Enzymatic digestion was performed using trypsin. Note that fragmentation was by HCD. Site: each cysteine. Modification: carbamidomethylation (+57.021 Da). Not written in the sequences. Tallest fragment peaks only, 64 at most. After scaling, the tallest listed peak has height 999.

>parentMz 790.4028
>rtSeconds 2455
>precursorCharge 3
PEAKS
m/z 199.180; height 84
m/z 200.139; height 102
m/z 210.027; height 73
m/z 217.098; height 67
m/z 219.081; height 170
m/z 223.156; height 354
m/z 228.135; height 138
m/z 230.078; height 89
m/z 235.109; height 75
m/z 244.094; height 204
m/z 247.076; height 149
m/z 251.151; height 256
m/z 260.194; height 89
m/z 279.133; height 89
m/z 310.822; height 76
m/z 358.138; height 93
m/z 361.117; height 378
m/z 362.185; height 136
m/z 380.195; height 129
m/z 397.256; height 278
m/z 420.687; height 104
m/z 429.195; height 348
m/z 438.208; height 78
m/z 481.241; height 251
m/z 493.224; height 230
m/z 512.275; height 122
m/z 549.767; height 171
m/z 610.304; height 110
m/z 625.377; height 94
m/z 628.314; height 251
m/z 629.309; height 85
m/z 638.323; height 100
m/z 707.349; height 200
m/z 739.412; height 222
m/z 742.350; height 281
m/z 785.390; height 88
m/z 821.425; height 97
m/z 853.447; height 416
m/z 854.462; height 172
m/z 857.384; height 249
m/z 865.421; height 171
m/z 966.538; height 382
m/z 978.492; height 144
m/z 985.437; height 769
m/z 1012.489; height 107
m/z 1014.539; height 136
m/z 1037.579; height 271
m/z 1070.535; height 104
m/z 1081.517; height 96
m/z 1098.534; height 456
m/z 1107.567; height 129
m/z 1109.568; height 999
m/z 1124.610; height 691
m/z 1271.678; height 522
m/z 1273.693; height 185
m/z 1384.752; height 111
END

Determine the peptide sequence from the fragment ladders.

With m/z 790.4028 and charge 3+, the precursor has a neutral mass of 2368.187 Da.

y-ion ladder, read starting at the C-terminus, from H2O plus a proton (19.018):
y2 260.194: +241.176 = a gap that may be K + L/I (this step gives no order)
y3 397.256: +137.062 = H
y4 512.275: +115.019 = D
y5 625.377: +113.102 = L/I
y6 739.412: +114.035 = N
y7 853.447: +114.035 = N
y8 966.538: +113.091 = L/I
y9 1037.579: +71.041 = A
y10 1124.610: +87.031 = S
y11 1271.678: +147.068 = F
y12 1384.752: +113.074 = L/I
From the final y ion to the whole peptide (MH+): 984.44 = an unassigned stretch

b series, N-terminal residue first, counted from a proton (1.007):
b2 251.151: +250.144 = a gap that may be H + L/I (this step gives no order)
b3 380.195: +129.044 = E
b4 481.241: +101.046 = T
b5 628.314: +147.073 = F
b6 742.350: +114.036 = N
b7 857.384: +115.034 = D
b8 985.437: +128.053 = Q
b9 1098.534: +113.097 = L/I

Combined: <250.144>ETFNDQLFSALNNLDH<241.176>. These steps give only the mass of each gap. Mass does not tell L from I, so L stands for either.

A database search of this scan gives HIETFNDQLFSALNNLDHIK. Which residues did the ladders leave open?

HI accounts for the 250.144 gap (calc. 250.143).
IK accounts for the 241.176 gap (calc. 241.179).
Its calculated mass is 2368.181 Da, and the precursor gives 2368.187.

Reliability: high, 99%
Fragment matches: y2 +IK at 260.194; y3 +H at 397.256; y4 +D at 512.275; y5 +L at 625.377; y6 +N at 739.412; y7 +N at 853.447; y8 +L at 966.538; y9 +A at 1037.579; y10 +S at 1124.610; y11 +F at 1271.678; y12 +L at 1384.752; b2 +HI at 251.151; b3 +E at 380.195; b4 +T at 481.241; b5 +F at 628.314; b6 +N at 742.350; b7 +D at 857.384; b7(2+) at 429.195; b8 +Q at 985.437; b8(2+) at 493.224; b9 +L at 1098.534; b9(2+) at 549.767; y10-NH3 at 1107.567; b3-H2O at 362.185; b5-H2O at 610.304; b7-NH3(2+) at 420.687; a2 at 223.156; a9 at 1070.535; int LN-CO at 200.139; int FS-H2O at 217.098; int LN at 228.135; int ND at 230.078; int FS at 235.109; int DQ at 244.094; int NDQ at 358.138